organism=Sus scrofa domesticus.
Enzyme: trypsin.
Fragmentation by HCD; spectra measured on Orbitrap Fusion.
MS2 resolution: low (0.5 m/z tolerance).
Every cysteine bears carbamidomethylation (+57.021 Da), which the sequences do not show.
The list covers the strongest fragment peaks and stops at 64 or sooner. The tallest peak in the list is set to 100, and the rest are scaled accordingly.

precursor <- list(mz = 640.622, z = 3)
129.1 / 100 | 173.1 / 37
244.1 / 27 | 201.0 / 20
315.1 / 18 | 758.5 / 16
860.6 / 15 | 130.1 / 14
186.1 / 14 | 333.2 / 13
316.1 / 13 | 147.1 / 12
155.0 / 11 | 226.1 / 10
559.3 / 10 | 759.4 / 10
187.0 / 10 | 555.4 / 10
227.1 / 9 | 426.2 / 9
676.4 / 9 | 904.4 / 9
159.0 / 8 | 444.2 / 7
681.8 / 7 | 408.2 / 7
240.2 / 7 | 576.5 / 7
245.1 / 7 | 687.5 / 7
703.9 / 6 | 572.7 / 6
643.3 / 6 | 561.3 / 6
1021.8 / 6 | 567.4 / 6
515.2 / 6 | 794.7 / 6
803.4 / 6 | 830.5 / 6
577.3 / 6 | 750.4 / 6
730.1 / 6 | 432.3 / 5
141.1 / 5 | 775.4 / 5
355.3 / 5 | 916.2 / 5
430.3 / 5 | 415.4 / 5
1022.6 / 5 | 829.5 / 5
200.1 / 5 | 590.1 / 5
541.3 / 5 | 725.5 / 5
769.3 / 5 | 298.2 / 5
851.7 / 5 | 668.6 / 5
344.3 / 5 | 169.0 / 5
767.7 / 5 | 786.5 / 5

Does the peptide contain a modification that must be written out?
No, there is none to report.

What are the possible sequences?
AEDAQSNDGKEVDEVGEK 0.99

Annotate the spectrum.
- 129.1: y1-H2O
- 147.1: y1
- 173.1: a2
- 201.0: b2
- 298.2: b3-H2O
- 315.1: y3-H2O
- 333.2: y3
- 432.3: y4
- 515.2: b5
- 561.3: y5
- 676.4: y6
- 758.5: y14-H2O²⁺
- 775.4: y7
- 860.6: y16²⁺
- 904.4: y8